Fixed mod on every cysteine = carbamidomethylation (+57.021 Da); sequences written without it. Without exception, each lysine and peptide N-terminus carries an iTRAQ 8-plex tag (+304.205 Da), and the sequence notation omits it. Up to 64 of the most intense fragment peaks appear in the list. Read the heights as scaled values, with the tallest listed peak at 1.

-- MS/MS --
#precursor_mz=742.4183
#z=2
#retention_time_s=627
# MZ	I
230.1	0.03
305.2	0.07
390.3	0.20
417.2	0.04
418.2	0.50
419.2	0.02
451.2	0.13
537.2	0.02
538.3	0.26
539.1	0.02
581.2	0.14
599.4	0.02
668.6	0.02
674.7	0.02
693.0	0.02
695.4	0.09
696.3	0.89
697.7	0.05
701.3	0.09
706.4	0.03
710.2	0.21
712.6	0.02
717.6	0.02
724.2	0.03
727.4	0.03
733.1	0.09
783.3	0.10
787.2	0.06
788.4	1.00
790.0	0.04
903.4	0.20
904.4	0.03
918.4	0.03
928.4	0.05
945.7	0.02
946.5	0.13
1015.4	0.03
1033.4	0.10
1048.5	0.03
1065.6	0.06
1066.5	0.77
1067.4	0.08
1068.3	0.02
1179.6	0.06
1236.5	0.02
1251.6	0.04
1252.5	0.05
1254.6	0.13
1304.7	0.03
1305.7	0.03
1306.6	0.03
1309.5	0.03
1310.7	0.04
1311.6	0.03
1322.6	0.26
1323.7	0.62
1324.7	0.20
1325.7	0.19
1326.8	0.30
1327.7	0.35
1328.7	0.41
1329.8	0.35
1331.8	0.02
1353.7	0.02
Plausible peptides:
1) IYDSYSK - high, 99%
Mods: only the fixed ones
Formula: C54[13C]14H106N14[15N]2O20
Backbone bonds with an ion: 6 of 6
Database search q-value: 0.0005
Organism: Saccharomyces cerevisiae
Neutral mass: 1482.822 Da
Stretches of unproven order: none
Interpreted peaks: 451.2 = y1+ | 538.3 = y2+ | 701.3 = y3+ | 788.4 = y4+ | 903.4 = y5+ | 1066.5 = y6+ | 418.2 = b1+ | 581.2 = b2+ | 696.3 = b3+ | 783.3 = b4+ | 946.5 = b5+ | 1033.4 = b6+ | 1048.5 = y6-H2O+ | 928.4 = b5-H2O+ | 1015.4 = b6-H2O+ | 390.3 = a1+ | 918.4 = a5+ | 419.2 = b1+ iso1 | 539.1 = y2+ iso1 | 904.4 = y5+ iso1 | 1067.4 = y6+ iso1

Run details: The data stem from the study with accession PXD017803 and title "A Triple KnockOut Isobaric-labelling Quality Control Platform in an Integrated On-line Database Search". Sample source (organism): Saccharomyces cerevisiae. The proteins had been digested by trypsin. Fragmented by CID. Fragment tolerance: 0.5 m/z.